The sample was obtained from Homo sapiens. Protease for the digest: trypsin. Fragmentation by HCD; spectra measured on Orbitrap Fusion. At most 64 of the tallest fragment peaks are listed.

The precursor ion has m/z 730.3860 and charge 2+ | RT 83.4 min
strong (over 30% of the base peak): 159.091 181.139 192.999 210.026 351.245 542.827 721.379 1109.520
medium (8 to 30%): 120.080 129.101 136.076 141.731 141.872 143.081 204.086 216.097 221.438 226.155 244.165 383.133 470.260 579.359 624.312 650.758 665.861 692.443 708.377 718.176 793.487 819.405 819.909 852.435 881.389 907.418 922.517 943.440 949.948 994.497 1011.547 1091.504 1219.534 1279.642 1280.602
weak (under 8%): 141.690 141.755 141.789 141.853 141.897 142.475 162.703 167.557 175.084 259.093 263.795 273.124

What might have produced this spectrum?
EMDR(+6.02)ETLIDVAR(+6.02)
Confidence in the match: 0.99

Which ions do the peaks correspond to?
  181.139 y1
  351.245 y3
  542.827 y9 2+
  579.359 y5
  665.861 y11 2+
  692.443 y6
  721.379 parent-H2O 2+
  793.487 y7
  922.517 y8
  994.497 b8
  1091.504 b9-H2O
  1109.520 b9
  1279.642 b11